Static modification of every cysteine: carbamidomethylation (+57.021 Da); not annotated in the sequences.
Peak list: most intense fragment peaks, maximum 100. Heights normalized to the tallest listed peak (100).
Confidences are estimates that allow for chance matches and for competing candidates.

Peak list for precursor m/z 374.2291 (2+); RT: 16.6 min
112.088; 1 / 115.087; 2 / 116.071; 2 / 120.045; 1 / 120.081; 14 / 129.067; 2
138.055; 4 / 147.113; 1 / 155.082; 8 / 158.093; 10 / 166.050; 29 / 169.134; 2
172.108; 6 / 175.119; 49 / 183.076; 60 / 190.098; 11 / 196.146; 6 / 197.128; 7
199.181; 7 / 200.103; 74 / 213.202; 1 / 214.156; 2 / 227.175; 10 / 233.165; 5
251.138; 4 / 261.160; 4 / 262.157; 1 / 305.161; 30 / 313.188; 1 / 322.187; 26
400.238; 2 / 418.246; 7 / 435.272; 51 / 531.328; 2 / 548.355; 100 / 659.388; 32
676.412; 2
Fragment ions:
  175.119 y(1) +R
  435.272 y(3) +FL
  548.355 y(4) +L
  676.412 y(6) +AG
  200.103 b(3) +AAG
  313.188 b(4) +L
  158.093 y(1)-NH3
  418.246 y(3)-NH3
  531.328 y(4)-NH3
  659.388 y(6)-NH3
  115.087 a(2)
  172.108 a(3)
  129.067 internal AG
  233.165 internal LF-CO
  261.160 internal LF
  112.088 imm. R-NH3
  120.081 imm. F
Proposed sequence: AAGLFLR
Confidence: highly likely, 85%
Also possible: AAGLLFR - less likely, 5%
The peaks leave doubt about the order of one residue pair.
Modified residues: none | Elemental formula: C35H58N10O8 | Calculated mass: 746.4439 Da | Precursor error: -0.3 ppm | Explained intensity: 63% | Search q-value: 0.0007 | Precursor neutral mass: 746.444 Da | Order taken from the database: A2-G3, F5-L6

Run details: Digestion: trypsin. MS/MS acquired on Q Exactive.